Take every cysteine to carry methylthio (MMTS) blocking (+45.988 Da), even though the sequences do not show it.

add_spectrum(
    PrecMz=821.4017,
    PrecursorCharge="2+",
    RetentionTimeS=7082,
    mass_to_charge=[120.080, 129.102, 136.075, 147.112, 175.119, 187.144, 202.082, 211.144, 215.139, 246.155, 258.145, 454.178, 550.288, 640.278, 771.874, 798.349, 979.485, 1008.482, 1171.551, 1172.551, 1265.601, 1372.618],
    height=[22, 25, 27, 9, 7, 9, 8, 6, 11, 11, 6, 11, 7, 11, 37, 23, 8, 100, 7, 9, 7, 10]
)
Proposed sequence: VGLSNYPLSASVACSK, very strong
Formula: C70H116N18O23S2
Calculated mass: 1640.7902 Da
Precursor mass error: -0.8 ppm
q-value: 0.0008
Source protein: Ribosomal RNA small subunit methyltransferase NEP1 (EMG1, Q06287)
Organism: Saccharomyces cerevisiae
Order not fixed by the main ion series: G2-L3, S4-N5, P7-L8, S9-A10, S11-V12, A13-S15
Marked peaks: 147.112 (y1), 454.178 (y4), 640.278 (y6), 798.349 (y8), 1008.482 (y10), 1171.551 (y11), 1372.618 (y13), 771.874 (y15++), 129.102 (a2), 202.082 (SN internal), 211.144 (PL internal), 258.145 (GLS internal), 136.075 (imm Y), 1172.551 (y11 M+1)

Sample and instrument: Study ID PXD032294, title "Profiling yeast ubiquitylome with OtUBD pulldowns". Taxon: Saccharomyces cerevisiae. The sample: material: whole cell lysate, affinity pulldown eluate; medium: YPD; time: mid-exponential phase. Digestion protease: trypsin. Instrument: Q Exactive.